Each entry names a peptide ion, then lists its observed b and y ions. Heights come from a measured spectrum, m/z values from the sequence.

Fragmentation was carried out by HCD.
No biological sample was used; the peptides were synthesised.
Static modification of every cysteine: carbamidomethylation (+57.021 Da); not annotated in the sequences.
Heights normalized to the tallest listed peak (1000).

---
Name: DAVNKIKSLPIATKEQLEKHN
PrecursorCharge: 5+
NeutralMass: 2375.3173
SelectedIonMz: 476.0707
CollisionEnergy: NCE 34
masses: [133.061, 187.071, 199.611, 214.119, 270.120, 286.140, 320.674, 321.184, 342.517, 376.200, 384.704, 398.215, 399.879, 400.183, 428.748, 437.574, 449.225, 469.925, 485.290, 513.272, 527.257, 528.278, 533.816, 563.796, 579.328, 579.668, 599.315, 617.023, 617.363, 640.341, 641.362, 655.857, 659.721, 697.736, 704.383, 768.400, 804.441, 868.489, 868.999, 897.442, 969.573, 1025.537, 1126.585]
heights: [275, 684, 9, 100, 597, 208, 12, 6, 10, 82, 14, 166, 59, 29, 50, 9, 20, 563, 376, 241, 132, 68, 99, 423, 37, 36, 1000, 21, 25, 97, 89, 180, 45, 41, 322, 57, 31, 20, 20, 98, 13, 26, 11]
ion: ["y_1", "b_2", "y_3²⁺", "y_5³⁺", "y_2", "b_3", "y_5²⁺", "b_6²⁺", "y_8³⁺", "y_9³⁺", "y_6²⁺", "y_3", "y_10³⁺", "b_4", "b_8²⁺", "y_11³⁺", "y_7²⁺", "y_12³⁺", "b_9²⁺", "y_8²⁺", "y_4", "b_5", "b_10²⁺", "y_9²⁺", "y_15³⁺", "b_16³⁺", "y_10²⁺", "y_16³⁺", "b_17³⁺", "y_5", "b_6", "y_11²⁺", "y_17³⁺", "y_18³⁺", "y_12²⁺", "y_6", "y_14²⁺", "y_15²⁺", "b_16²⁺", "y_7", "b_9", "y_8", "y_9"]

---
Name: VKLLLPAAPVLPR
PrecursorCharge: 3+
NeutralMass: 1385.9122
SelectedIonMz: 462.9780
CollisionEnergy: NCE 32
masses: [175.119, 228.171, 242.666, 272.172, 291.192, 326.711, 332.741, 341.255, 385.256, 403.779, 410.756, 454.339, 467.298, 484.324, 567.423, 580.382, 581.377, 652.414, 723.451, 735.513, 806.550, 820.504]
heights: [55, 23, 2, 110, 577, 24, 54, 17, 317, 3, 38, 25, 28, 314, 119, 59, 1000, 110, 69, 152, 66, 46]
ion: ["y_1", "b_2", "y_4²⁺", "y_2", "y_5²⁺", "y_6²⁺", "b_6²⁺", "b_3", "y_3", "b_8²⁺", "y_8²⁺", "b_4", "y_9²⁺", "y_4", "b_5", "y_11²⁺", "y_5", "y_6", "y_7", "b_7", "b_8", "y_8"]

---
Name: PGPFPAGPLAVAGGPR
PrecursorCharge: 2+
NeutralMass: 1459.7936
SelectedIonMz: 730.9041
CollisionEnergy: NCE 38
masses: [155.081, 175.119, 252.134, 272.172, 329.193, 386.215, 399.203, 419.251, 447.761, 457.252, 496.255, 531.806, 556.320, 567.293, 605.341, 627.357, 740.441, 837.494, 894.516, 905.488, 965.553, 1062.605, 1209.674, 1306.727, 1363.748]
heights: [536, 122, 241, 32, 18, 59, 138, 38, 15, 98, 35, 222, 81, 16, 31, 98, 27, 191, 338, 18, 217, 1000, 101, 17, 31]
ion: ["b_2", "y_1", "b_3", "y_2", "y_3", "y_4", "b_4", "y_9²⁺", "y_10²⁺", "y_5", "b_5", "y_12²⁺", "y_6", "b_6", "y_13²⁺", "y_7", "y_8", "y_9", "y_10", "b_10", "y_11", "y_12", "y_13", "y_14", "y_15"]